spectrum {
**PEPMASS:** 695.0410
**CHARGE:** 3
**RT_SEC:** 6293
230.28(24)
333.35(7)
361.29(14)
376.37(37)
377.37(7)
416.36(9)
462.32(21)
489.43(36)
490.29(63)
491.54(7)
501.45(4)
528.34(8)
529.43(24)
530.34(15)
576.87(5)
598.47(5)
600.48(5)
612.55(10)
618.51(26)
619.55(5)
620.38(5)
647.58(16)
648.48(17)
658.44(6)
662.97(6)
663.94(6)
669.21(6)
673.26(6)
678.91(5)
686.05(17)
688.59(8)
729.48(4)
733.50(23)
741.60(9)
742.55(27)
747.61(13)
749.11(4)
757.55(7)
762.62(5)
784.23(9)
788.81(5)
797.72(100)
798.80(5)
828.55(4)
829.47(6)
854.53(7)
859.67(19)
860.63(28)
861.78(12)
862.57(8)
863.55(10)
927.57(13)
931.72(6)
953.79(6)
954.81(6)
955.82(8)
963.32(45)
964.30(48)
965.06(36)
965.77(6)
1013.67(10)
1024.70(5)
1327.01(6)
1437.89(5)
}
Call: unidentified
Neutral mass: 2082.101 Da

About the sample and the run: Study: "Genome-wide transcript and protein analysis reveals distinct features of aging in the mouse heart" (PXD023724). Species: Mus musculus. Conditions of this sample: strain: Diversity Outbred; material: heart; mixed in run: 10 mice of ages 6, 12 and 18 months, both sexes. Enzyme used for proteolysis: trypsin. The peptide ions were fragmented by CID; the mass spectrometer was Orbitrap Fusion. The fragment scans are low resolution (about ±0.5 m/z).